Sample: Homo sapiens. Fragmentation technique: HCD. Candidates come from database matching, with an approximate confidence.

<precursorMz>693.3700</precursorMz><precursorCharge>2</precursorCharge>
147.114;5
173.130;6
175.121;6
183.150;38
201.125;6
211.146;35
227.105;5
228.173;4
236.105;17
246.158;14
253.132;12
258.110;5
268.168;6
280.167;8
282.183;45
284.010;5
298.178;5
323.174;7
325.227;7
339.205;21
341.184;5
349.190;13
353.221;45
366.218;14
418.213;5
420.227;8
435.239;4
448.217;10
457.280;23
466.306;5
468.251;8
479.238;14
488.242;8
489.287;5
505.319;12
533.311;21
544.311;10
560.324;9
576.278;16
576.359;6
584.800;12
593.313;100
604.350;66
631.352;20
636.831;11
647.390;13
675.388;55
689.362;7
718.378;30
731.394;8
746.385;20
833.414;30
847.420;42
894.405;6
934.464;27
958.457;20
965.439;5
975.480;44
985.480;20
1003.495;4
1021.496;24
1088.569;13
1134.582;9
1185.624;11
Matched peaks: y1 +K = 147.114, y5 = 457.280, y6 +S = 544.311, y7 +S = 631.352, y8 +S = 718.378, y9 +E = 847.420, y10 +Q = 975.480, y10 2+ = 488.242, y11 +L = 1088.569, y12 +P = 1185.624, y12 2+ = 593.313, y13 2+ +S = 636.831, b2 +LS = 201.125, b3 +P = 298.178, y2-H2O = 228.173, y10-NH3 = 958.457, y10-H2O 2+ = 479.238, y12-NH3 2+ = 584.800, b3-H2O = 280.167, a2 = 173.130, PLQ internal = 339.205, PLQE internal = 468.251
Match: LSPLQESSSPGGVK, probability 99%
Calculated monoisotopic mass: 1384.7198 Da; Explained intensity: 38%; From protein: Myosin light chain kinase 3 (MYLK3, Q32MK0); Species: Homo sapiens; Neutral mass: 1384.725 Da; Stretches of unproven order: P10-V13